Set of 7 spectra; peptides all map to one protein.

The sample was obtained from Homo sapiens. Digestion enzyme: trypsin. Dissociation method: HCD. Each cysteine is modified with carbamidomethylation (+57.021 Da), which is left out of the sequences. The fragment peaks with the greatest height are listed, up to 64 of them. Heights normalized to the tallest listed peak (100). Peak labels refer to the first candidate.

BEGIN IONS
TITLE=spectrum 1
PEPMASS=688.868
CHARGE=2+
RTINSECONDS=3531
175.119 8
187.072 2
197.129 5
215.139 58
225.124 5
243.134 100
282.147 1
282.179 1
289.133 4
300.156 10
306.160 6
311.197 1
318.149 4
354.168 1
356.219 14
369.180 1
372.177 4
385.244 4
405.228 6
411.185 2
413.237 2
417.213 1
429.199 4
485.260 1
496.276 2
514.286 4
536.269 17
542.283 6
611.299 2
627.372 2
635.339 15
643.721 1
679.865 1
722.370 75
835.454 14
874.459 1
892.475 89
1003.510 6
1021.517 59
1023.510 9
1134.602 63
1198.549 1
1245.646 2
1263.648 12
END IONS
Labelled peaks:
- 243.134: b2
- 892.475: y8
- 722.370: y6
- 1134.602: y10
- 1021.517: y9
- 215.139: a2
- 536.269: y4
- 635.339: y5
- 835.454: y7
- 356.219: b3
- 1263.648: y11
- 300.156: int. LEG
- 175.119: y1
- 405.228: y3
- 306.160: y2
- 542.283: b5
- 1003.510: y9-H2O
- 225.124: b2-H2O
- 429.199: int. ELEG
- 318.149: int. SVM
- 514.286: a5
- 372.177: int. ELE
- 289.133: y2-NH3
- 413.237: int. LEGI
- 187.072: int. EG
- 874.459: y8-H2O
- 485.260: b4
- 354.168: int. ELE-H2O
- 679.865: p-H2O(2+)
- 282.147: int. LEG-H2O
Sequence: IELEGISVMVMR [confident]

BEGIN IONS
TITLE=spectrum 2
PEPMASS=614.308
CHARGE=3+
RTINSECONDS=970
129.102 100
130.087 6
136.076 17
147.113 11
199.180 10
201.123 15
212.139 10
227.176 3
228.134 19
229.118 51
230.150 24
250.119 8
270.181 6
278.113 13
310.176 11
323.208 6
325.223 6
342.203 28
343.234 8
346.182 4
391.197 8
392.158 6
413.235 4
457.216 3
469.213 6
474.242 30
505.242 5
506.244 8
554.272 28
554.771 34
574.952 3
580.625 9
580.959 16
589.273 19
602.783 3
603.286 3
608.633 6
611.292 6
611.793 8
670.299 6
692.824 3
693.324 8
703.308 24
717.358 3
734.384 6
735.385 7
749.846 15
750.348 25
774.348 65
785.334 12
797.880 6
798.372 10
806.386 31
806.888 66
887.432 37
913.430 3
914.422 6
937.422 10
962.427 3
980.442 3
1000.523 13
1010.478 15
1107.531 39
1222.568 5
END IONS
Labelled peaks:
- 129.102: y1-H2O
- 1107.531: y10
- 554.771: y10(2+) isotope
- 806.386: y14(2+)
- 554.272: y10(2+)
- 750.348: y13(2+) isotope
- 230.150: b2
- 136.076: imm(Y)
- 580.959: y15(3+) isotope
- 1010.478: y9
- 749.846: y13(2+)
- 785.334: y7
- 310.176: y2
- 147.113: y1
- 212.139: b2-H2O
- 580.625: y15(3+)
- 611.793: y11(2+) isotope
- 391.197: int. LNY
- 343.234: b3
- 130.087: y1-NH3
- 392.158: int. NYN
- 734.384: b6
- 670.299: y6
- 325.223: b3-H2O
- 611.292: y11(2+)
- 323.208: int. PPK
- 797.880: y14-NH3(2+)
- 608.633: p-NH3(3+)
- 505.242: int. LNYN
- 692.824: y12(2+)
- 603.286: y11-NH3(2+) isotope
- 602.783: y11-NH3(2+)
- 717.358: b6-NH3
- 457.216: y8(2+)
- 913.430: y8
Sequence: TKLNYNPPKDDGSTYK [confident]

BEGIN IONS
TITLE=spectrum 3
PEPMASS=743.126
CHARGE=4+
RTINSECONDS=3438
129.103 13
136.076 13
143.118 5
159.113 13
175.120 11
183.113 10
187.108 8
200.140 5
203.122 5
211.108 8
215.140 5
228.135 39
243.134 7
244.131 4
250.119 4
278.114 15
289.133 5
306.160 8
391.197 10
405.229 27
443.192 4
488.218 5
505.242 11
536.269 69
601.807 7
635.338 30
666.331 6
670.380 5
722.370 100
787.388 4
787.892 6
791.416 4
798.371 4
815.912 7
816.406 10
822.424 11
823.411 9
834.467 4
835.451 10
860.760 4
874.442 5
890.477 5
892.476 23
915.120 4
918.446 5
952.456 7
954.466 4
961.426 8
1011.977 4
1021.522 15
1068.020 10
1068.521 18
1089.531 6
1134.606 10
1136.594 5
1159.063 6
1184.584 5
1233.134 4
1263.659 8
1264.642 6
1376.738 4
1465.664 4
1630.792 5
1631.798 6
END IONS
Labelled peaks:
- 722.370: y6
- 536.269: y4
- 228.135: b2
- 635.338: y5
- 405.229: y3
- 892.476: y8
- 1068.521: b19(2+) isotope
- 1021.522: y9
- 278.114: int. NY
- 136.076: imm(Y)
- 159.113: int. SV-CO
- 822.424: y22(3+)
- 505.242: b4
- 175.120: y1
- 1134.606: y10
- 391.197: b3
- 1068.020: b19(2+)
- 835.451: y7
- 306.160: y2
- 187.108: int. SV
- 1263.659: y11
- 211.108: b2-NH3
- 243.134: int. IE
- 1159.063: b21-H2O(2+)
- 200.140: a2
- 289.133: y2-NH3
- 488.218: b4-NH3
- 918.446: b16(2+)
- 215.140: int. IE-CO
- 250.119: int. NY-CO
- 1233.134: y22(2+)
- 244.131: int. KD
- 1465.664: b13
- 1376.738: y12
Sequence: LNYNPPKDDGSTYKIELEGISVMVMR [confident]

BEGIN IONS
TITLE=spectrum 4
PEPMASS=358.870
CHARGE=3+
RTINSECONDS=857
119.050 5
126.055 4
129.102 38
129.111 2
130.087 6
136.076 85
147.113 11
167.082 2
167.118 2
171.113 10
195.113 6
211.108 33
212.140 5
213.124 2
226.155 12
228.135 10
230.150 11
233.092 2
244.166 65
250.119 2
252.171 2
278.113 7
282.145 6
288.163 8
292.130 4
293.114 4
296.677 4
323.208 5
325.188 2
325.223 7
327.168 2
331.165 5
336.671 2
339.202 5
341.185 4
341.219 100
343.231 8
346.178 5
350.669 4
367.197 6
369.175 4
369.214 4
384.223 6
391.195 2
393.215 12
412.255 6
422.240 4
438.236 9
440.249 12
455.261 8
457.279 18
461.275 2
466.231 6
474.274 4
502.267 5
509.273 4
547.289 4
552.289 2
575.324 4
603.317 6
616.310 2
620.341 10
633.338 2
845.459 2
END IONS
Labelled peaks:
- 341.219: y3
- 136.076: imm(Y)
- 244.166: y2
- 129.102: y1-H2O
- 457.279: b4
- 226.155: y2-H2O
- 440.249: b4-NH3
- 147.113: y1
- 230.150: b2
- 620.341: b5
- 228.135: y4(2+)
- 171.113: y3(2+)
- 438.236: y4-NH3
- 343.231: b3
- 455.261: y4
- 278.113: int. NY
- 325.223: b3-H2O
- 195.113: int. PP
- 130.087: y1-NH3
- 603.317: b5-NH3
- 323.208: y3-H2O
- 212.140: b2-H2O
- 213.124: b2-NH3
- 250.119: int. NY-CO
- 391.195: int. LNY
- 325.188: y8(3+)
- 845.459: y7
- 167.118: int. PP-CO
Sequence: TKLNYNPPK [confident]

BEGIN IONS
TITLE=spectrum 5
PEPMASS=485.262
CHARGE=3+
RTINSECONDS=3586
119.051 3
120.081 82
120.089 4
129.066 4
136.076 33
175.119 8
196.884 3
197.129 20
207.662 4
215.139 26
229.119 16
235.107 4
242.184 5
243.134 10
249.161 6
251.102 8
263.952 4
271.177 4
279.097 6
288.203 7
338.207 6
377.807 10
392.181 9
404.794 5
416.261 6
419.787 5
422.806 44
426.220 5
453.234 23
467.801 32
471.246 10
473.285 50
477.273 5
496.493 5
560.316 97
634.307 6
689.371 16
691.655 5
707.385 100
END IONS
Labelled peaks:
- 707.385: y6
- 560.316: y5
- 120.081: imm(F)
- 473.285: y4
- 136.076: imm(Y)
- 215.139: a2
- 453.234: b4-H2O
- 689.371: y6-H2O
- 229.119: int. LD
- 243.134: b2
- 471.246: b4
- 392.181: int. LDY
- 175.119: y1
- 251.102: int. DY-CO
- 288.203: y2
- 279.097: int. DY
- 634.307: b5
- 338.207: b3-H2O
- 416.261: y3
- 271.177: y2-NH3
- 235.107: int. FS
Sequence: EILDYIFSGQIR [confident]

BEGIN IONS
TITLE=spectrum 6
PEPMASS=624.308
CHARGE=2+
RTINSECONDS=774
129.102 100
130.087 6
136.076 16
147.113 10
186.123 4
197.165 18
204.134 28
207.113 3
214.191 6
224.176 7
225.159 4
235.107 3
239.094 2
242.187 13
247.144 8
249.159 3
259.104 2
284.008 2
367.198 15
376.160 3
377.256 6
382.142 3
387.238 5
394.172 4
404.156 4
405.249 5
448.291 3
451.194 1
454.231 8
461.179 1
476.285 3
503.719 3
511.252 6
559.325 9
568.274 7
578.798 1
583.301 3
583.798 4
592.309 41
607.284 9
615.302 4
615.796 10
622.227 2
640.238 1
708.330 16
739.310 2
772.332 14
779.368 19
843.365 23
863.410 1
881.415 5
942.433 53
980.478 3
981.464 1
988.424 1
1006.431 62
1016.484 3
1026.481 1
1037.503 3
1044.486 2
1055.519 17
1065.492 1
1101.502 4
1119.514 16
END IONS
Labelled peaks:
- 129.102: y1-H2O
- 1006.431: y10
- 942.433: y10-CH4SO
- 592.309: p-CH4SO(2+)
- 204.134: y2
- 843.365: y9
- 779.368: y9-CH4SO
- 1055.519: y11-CH4SO
- 1119.514: y11
- 136.076: imm(Y)
- 708.330: y8-CH4SO
- 367.198: y3
- 772.332: y8
- 242.187: b2
- 147.113: y1
- 615.796: p-NH3(2+)
- 559.325: b5-CH4SO
- 607.284: y7-H2O
- 454.231: y4
- 224.176: b2-H2O
- 568.274: y6
- 130.087: y1-NH3
- 511.252: y5
- 214.191: a2
- 377.256: a3
- 881.415: b9
- 405.249: b3
- 387.238: b3-H2O
- 186.123: y2-H2O
- 1101.502: b11
- 615.302: p-H2O(2+)
- 225.159: b2-NH3
- 382.142: int. YAM(ox)
- 476.285: b4
- 448.291: a4
- 235.107: int. YA
- 207.113: int. YA-CO
- 980.478: b10-CH4SO
- 503.719: y10(2+)
- 1037.503: b11-CH4SO
- 1016.484: a10
- 259.104: int. GGGS
- 1044.486: b10
- 988.424: y10-H2O
- 1026.481: b10-H2O
- 863.410: b9-H2O
Sequence: KIYAM(ox)GGGSYGK [confident]

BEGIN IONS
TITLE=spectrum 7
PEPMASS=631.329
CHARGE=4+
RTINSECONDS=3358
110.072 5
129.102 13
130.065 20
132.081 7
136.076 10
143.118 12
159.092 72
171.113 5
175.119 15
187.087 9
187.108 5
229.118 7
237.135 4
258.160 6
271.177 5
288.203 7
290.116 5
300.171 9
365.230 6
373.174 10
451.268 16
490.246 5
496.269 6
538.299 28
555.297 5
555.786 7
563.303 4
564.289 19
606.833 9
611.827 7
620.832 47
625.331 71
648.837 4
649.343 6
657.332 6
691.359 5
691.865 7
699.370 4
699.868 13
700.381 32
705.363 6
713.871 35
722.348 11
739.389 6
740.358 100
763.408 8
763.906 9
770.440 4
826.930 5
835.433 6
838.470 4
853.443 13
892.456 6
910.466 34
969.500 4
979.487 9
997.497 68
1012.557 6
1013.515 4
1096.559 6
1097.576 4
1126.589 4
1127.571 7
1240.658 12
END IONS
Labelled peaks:
- 740.358: y6
- 159.092: imm(W)
- 625.331: y5
- 997.497: y9
- 620.832: b11(2+)
- 713.871: b12(2+)
- 910.466: y8
- 538.299: y4
- 564.289: b10(2+)
- 451.268: y3
- 175.119: y1
- 853.443: y7
- 143.118: int. GL-CO
- 1240.658: b11
- 722.348: y6-H2O
- 136.076: imm(Y)
- 373.174: int. SGLD
- 763.906: b13(2+) isotope
- 979.487: y9-H2O
- 300.171: int. LW
- 763.408: b13(2+)
- 1127.571: b10
- 288.203: y2
- 611.827: b11-H2O(2+)
- 229.118: int. LD
- 365.230: b3
- 496.269: b4
- 835.433: b15(2+)
- 1096.559: y10
- 739.389: b6
- 705.363: b12-NH3(2+)
- 892.456: y16(2+)
- 171.113: int. GL
- 271.177: y2-NH3
- 290.116: int. MSA
- 110.072: imm(H)
- 187.108: int. VS
- 490.246: y9-H2O(2+)
- 969.500: b8
- 838.470: b7
- 237.135: int. VH
Sequence: KVHMKDVMSALWVSGLDSSYLR [confident]

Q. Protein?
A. Gigaxonin (GAN, Q9H2C0).

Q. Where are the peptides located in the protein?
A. TKLNYNPPK (57-65), TKLNYNPPKDDGSTYK (57-72), LNYNPPKDDGSTYKIELEGISVMVMR (59-84), IELEGISVMVMR (73-84), EILDYIFSGQIR (85-96), KVHMKDVMSALWVSGLDSSYLR (211-232), KIYAMGGGSYGK (422-433).

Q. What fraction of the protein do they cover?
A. 12%, that is 74 of 597 residues.